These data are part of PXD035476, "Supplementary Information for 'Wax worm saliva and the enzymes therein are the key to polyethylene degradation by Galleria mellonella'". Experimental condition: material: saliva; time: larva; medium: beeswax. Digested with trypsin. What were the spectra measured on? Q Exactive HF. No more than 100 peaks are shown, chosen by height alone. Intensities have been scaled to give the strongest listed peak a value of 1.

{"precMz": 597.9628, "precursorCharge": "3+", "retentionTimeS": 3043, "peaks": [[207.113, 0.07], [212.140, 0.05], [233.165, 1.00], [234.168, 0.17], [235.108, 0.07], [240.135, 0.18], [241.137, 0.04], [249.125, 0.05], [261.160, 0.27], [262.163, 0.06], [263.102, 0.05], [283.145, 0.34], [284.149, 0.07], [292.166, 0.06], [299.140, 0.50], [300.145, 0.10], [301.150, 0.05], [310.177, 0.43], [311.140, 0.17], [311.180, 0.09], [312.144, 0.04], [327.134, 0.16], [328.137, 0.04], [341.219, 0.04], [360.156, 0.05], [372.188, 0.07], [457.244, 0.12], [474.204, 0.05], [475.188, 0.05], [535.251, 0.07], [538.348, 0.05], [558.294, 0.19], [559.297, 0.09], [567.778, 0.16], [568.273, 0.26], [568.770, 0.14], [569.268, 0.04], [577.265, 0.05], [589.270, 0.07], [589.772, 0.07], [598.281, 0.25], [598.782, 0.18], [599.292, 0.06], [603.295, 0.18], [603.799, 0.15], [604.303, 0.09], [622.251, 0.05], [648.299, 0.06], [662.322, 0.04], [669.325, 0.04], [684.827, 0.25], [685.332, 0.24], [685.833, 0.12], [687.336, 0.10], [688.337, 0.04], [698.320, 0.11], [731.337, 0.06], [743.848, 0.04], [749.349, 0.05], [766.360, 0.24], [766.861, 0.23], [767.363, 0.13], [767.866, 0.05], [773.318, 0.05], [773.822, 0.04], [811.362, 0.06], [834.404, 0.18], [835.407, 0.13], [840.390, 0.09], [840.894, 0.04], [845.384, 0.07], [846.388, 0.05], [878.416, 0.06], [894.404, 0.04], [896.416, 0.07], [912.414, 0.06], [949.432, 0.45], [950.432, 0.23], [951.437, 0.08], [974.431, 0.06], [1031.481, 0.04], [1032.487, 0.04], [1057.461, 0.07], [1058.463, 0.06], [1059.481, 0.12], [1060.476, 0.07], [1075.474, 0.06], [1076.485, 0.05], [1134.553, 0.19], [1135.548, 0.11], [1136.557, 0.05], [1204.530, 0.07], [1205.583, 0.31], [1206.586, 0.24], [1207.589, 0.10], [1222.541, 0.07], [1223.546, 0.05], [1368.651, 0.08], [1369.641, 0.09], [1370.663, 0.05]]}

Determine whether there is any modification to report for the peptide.
Yes - carbamidomethylation on K6.

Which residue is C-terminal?
Lysine, i.e. K.

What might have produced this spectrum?
LFYYAK[Carbamidomethyl]DFETFYK (prob. 90%)

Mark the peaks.
y2	310.177
y3	457.244
y4	558.294
y5	687.336
y6	834.404
y7	949.432
y8	1134.553
y8^2	567.778
y9	1205.583
y9^2	603.295
y10	1368.651
y10^2	684.827
y11^2	766.360
b2	261.160
y2-18	292.166
y5-18	669.325
a2	233.165
YA-28 internal	207.113
YA internal	235.108
TF internal	249.125
DF internal	263.102
FY-28 internal	283.145
YY-28 internal	299.140
K[Carbamidomethyl]D internal	301.150
FY internal	311.140
YY internal	327.134
AK[Carbamidomethyl]D internal	372.188
FYY internal	474.204
YAK[Carbamidomethyl]D internal	535.251
K[Carbamidomethyl]DFE internal	577.265
a2 isotope	234.168
b2 isotope	262.163
FY-28 internal isotope	284.149
YY-28 internal isotope	300.145
y2 isotope	311.180
FY internal isotope	312.144
YY internal isotope	328.137
y4 isotope	559.297
y9^2 isotope	603.799
y9^2 2nd isotope	604.303
y10^2 isotope	685.332
y10^2 2nd isotope	685.833
y5 isotope	688.337
y11^2 isotope	766.861
y11^2 2nd isotope	767.363
y11^2 3rd isotope	767.866
y6 isotope	835.407
y7 isotope	950.432
y7 2nd isotope	951.437
y8 isotope	1135.548
y8 2nd isotope	1136.557
y9 isotope	1206.586
y9 2nd isotope	1207.589

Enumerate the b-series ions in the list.
b2.